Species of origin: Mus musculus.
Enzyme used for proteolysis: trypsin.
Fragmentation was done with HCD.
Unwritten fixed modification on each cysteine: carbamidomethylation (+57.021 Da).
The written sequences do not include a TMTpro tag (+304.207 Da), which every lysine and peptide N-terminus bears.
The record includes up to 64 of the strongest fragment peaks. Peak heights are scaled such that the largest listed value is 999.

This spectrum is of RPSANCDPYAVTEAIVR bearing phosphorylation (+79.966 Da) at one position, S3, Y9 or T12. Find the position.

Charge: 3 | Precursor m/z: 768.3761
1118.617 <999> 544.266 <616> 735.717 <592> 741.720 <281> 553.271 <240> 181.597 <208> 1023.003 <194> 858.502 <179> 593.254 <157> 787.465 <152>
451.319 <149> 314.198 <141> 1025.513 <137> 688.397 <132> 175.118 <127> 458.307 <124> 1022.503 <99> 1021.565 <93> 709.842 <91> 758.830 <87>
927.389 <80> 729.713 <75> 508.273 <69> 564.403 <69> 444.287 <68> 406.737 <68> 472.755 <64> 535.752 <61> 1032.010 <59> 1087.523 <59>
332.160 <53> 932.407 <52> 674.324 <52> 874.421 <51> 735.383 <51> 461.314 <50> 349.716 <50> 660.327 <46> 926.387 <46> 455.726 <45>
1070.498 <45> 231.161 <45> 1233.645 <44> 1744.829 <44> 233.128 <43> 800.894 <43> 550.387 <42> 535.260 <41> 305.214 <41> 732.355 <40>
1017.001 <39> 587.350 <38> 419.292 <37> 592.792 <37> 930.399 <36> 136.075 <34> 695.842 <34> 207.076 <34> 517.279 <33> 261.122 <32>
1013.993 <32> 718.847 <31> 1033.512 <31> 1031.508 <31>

site: S3 | peptide: RPS(+79.97)ANCDPYAVTEAIVR. Ion(s) b7++ at 593.254, y9+ at 1021.565 and y10+ at 1118.617: match for S3, no match for Y9. The ions b7++ at 593.254, y8+ at 858.502 and y10+ at 1118.617 fit S3 and not T12.

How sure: 99%
Peak assignments: 136.075 [immonium Y], 175.118 [y1+], 231.161 [b1++], 233.128 [internal PY-CO], 261.122 [internal PY], 305.214 [intact tag], 314.198 [b3-H3PO4++], 332.160 [internal PYA], 349.716 [b4-H3PO4++], 406.737 [b5-H3PO4++], 455.726 [b5++], 458.307 [y4+], 461.314 [b1+], 544.266 [b7-H3PO4++], 587.350 [y5+], 592.792 [b8-H3PO4++], 593.254 [b7++], 674.324 [b9-H3PO4++], 688.397 [y6+], 709.842 [b10-H3PO4++], 735.717 [p-H3PO4+++], 758.830 [b10++], 787.465 [y7+], 858.502 [y8+], 874.421 [b13-H3PO4++], 1021.565 [y9+], 1087.523 [b7-H3PO4+], 1118.617 [y10+], 1233.645 [y11+], 1744.829 [y16-H3PO4+]